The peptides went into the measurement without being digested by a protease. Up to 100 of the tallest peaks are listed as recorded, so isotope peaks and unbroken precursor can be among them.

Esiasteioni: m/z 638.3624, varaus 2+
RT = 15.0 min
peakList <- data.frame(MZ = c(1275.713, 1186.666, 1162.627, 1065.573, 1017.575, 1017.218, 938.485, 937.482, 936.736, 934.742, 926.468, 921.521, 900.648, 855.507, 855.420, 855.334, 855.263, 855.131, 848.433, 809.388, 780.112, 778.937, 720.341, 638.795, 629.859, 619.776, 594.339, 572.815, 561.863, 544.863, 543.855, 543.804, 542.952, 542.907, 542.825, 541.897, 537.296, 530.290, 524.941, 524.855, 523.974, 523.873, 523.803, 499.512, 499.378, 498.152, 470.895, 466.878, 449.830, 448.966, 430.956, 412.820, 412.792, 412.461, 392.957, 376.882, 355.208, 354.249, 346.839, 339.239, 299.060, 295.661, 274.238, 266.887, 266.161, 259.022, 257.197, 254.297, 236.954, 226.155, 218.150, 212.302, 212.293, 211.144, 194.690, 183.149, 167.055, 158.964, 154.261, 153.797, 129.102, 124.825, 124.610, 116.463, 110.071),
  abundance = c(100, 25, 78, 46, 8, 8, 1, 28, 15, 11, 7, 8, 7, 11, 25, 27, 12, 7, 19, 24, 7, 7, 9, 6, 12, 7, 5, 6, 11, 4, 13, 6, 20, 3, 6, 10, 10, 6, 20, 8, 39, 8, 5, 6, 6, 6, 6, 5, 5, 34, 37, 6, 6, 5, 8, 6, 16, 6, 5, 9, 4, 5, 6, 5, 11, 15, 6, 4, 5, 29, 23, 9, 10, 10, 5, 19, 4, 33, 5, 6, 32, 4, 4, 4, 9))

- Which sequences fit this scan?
  LPKKTESHHKA, very high

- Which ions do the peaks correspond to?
  y2: 218.150
y3: 355.208
y7: 809.388
y8: 937.482
y9: 1065.573
y10: 1162.627
b2: 211.144
b3: 339.239
b8: 921.521
b10: 1186.666
y10-H2O 2+: 572.815
a2: 183.149
precursor: 1275.713
int. PKK: 354.249
imm. H: 110.071
y8 13C: 938.485

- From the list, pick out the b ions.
  b2, b3, b8 and b10.

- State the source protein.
  Histone H2A type 1-B/E (H2AC4, P04908), residues 117 to 127; it is shared, with other genes numbering 6.

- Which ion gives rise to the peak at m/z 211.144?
  m/z 211.144 corresponds to b2, i.e. the first 2 residues (LP), charge 1+.

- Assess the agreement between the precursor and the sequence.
  With a calculated m/z of 638.3620, the error comes to +0.6 ppm.